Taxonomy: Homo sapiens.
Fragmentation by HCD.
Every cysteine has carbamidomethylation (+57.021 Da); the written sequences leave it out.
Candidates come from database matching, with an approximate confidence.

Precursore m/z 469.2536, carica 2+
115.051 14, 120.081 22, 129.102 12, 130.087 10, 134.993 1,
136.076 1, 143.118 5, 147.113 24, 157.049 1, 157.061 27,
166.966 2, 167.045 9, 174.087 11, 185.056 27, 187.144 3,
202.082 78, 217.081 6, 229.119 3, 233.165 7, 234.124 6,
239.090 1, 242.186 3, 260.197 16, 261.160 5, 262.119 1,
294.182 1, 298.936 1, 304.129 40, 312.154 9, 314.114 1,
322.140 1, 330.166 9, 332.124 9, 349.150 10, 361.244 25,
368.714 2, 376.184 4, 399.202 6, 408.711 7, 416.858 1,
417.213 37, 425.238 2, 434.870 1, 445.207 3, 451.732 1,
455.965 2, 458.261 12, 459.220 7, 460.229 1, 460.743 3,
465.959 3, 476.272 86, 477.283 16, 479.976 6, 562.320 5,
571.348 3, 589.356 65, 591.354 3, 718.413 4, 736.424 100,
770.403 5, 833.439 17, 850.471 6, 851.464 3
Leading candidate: SNFLDTLK, firm, 99%
PTMs: none
Elemental formula: C42H68N10O14
Cleavages seen: 7 of 7
Species: Homo sapiens
Measured neutral mass: 936.493 Da
Peak assignments: y(1) at 147.11 | y(2) at 260.20 | y(3) at 361.24 | y(4) at 476.27 | y(5) at 589.36 | y(6) at 736.42 | y(6)^2 at 368.71 | y(7) at 850.47 | b(2) at 202.08 | b(3) at 349.15 | y(1)-H2O at 129.10 | y(1)-NH3 at 130.09 | y(2)-H2O at 242.19 | y(4)-H2O at 458.26 | y(5)-H2O at 571.35 | y(6)-H2O at 718.41 | y(7)-NH3 at 833.44 | b(2)-NH3 at 185.06 | b(3)-NH3 at 332.12 | b(4)-NH3 at 445.21 | a(2) at 174.09 | parent-NH3^2 at 460.74 | internal DT at 217.08 | internal LD at 229.12 | internal FL-CO at 233.17 | internal NF-CO at 234.12 | internal FL at 261.16 | internal NF at 262.12 | internal LDT-H2O at 312.15 | internal LDT at 330.17 | internal FLD at 376.18 | immonium F at 120.08